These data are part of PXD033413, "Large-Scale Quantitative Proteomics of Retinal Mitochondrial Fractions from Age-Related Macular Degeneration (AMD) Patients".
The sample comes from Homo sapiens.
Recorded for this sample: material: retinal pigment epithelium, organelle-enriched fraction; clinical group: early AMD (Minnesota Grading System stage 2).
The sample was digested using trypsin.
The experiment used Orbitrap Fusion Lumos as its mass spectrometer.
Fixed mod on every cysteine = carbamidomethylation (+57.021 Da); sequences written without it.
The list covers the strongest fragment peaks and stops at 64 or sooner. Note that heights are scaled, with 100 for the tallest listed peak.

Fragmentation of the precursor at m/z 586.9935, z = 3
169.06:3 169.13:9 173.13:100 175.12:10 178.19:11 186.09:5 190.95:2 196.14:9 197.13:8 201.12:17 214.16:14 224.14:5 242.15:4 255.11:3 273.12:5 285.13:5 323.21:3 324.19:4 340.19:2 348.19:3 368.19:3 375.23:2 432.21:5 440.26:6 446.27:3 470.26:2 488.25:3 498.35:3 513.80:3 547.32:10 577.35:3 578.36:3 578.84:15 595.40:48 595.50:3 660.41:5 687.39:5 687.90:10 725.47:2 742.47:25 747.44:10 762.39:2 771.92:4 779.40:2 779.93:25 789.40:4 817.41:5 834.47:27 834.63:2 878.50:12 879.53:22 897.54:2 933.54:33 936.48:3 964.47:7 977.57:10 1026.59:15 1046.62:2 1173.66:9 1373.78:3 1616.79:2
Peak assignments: 173.13 is a2; 595.40 is y5; 742.47 is y6; 779.93 is y13^2+; 879.53 is y7; 201.12 is b2; 1026.59 is y8; 175.12 is y1; 1173.66 is y9; 440.26 is y7^2+; 285.13 is int(FH); 186.09 is int(GQ); 273.12 is int(GQS); 687.39 is y11^2+; 432.21 is int(FFH); 1373.78 is y11; 255.11 is int(GQS-H2O); 498.35 is y4; 513.80 is y8^2+; 368.19 is b4-H2O; 578.36 is y5-NH3; 348.19 is int(SLF)
Call: SLGQSLFFHFPPLLR
Est. probability: 99%
Runners-up: none
Modified residues: none
Elemental formula: C86H127N21O19
Calculated mass: 1757.9617 Da
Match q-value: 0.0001
Neutral mass: 1757.959 Da
Residues whose order the peaks leave open: S1-L2, G3-Q4, S5-L6, P12-L14